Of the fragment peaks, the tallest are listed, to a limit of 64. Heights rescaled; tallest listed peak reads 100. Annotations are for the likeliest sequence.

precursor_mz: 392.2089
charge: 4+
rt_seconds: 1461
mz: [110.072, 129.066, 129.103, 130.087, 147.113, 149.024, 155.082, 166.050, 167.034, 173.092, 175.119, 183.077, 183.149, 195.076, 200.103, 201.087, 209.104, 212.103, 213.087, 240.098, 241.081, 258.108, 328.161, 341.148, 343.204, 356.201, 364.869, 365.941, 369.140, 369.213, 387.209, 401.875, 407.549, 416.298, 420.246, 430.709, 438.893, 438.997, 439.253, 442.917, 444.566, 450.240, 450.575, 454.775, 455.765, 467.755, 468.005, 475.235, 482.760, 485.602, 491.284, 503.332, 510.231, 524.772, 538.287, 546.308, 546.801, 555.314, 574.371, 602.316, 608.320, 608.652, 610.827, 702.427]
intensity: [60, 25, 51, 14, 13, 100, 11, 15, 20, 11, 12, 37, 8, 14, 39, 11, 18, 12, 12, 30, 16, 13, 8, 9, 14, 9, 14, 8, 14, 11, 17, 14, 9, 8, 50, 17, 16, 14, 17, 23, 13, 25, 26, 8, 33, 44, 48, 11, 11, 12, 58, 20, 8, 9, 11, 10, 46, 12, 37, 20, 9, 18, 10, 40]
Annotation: {"147.11": "y1", "416.30": "y3", "503.33": "y4", "574.37": "y5", "702.43": "y6", "420.25": "y7^2+", "455.77": "y8^2+", "491.28": "y9^2+", "555.31": "y10^2+", "200.10": "b2", "328.16": "b3", "129.10": "y1-18", "130.09": "y1-17", "343.20": "y6-17^2+", "546.31": "y10-18^2+", "546.80": "y10-17^2+", "610.83": "y11-18^2+", "183.08": "b2-17", "110.07": "imm(H)"}
Best hit: AQQEQAAHQASLRK, 0.99
Explained intensity: 41%
Bonds covered: 11 of 13
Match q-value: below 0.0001
From protein: Transforming acidic coiled-coil-containing protein 2 (TACC2, O95359)
Location: 2899-2912

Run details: The study's record names Homo sapiens and Mus musculus. Peptides were produced with trypsin as the protease. Spectrometer: Q Exactive.